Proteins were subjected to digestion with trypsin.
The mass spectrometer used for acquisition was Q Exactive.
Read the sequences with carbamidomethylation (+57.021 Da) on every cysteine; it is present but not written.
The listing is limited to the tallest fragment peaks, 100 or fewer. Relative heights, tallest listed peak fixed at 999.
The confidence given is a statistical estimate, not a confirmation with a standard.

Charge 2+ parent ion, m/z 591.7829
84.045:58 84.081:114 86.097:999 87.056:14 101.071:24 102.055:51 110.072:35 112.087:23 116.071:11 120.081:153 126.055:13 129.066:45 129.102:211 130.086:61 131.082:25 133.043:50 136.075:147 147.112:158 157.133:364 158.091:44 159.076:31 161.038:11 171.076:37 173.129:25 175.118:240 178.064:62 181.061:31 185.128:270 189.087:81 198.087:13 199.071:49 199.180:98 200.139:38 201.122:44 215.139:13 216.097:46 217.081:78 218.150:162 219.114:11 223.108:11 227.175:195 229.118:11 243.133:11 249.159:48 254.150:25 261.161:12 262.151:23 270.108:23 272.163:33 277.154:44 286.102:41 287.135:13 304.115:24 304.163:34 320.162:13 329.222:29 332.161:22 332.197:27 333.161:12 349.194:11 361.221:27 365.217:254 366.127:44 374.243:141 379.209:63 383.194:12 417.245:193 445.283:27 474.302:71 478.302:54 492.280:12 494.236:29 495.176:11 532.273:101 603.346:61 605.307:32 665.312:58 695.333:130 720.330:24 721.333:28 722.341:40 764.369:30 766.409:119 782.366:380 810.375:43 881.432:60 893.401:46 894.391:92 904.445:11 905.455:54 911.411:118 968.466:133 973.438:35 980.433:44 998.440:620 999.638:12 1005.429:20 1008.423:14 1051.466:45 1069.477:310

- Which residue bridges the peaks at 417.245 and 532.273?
  The match is aspartate (D): gap 115.028, residue mass 115.027.

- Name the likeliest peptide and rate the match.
  IASESYDLER
Estimated confidence: 0.99

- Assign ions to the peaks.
  86.097 [immonium L/I] | 998.440 [y8] | 782.366 [y6] | 157.133 [a2] | 1069.477 [y9] | 185.128 [b2] | 175.118 [y1] | 417.245 [y3] | 136.075 [immonium Y] | 695.333 [y5] | 911.411 [y7] | 532.273 [y4] | 189.087 [SE-CO internal] | 217.081 [SE internal] | 84.045 [immonium E-H2O] | 102.055 [immonium E] | 199.071 [SE-H2O internal] | 893.401 [y7-H2O] | 1051.466 [y9-H2O] | 201.122 [DL-CO internal] | 158.091 [y1-NH3] | 980.433 [y8-H2O] | 366.127 [SYD internal] | 286.102 [SES-H2O internal] | 304.163 [y2] | 272.163 [b3] | 159.076 [AS internal] | 131.082 [AS-CO internal] | 254.150 [b3-H2O] | 304.115 [SES internal] | 112.087 [immonium R-NH3] | 287.135 [y2-NH3] | 215.139 [LE-CO internal] | 383.194 [b4-H2O] | 229.118 [DL internal] | 243.133 [LE internal]
Another precursor seems to contribute: TNSDYELVSR/2 at m/z 592.29, with 216.097 [b2] | 262.151 [y2] | 361.221 [y3] | 474.302 [y4] | 603.346 [y5] | 766.409 [y6] | 881.432 [y7] | 968.466 [y8]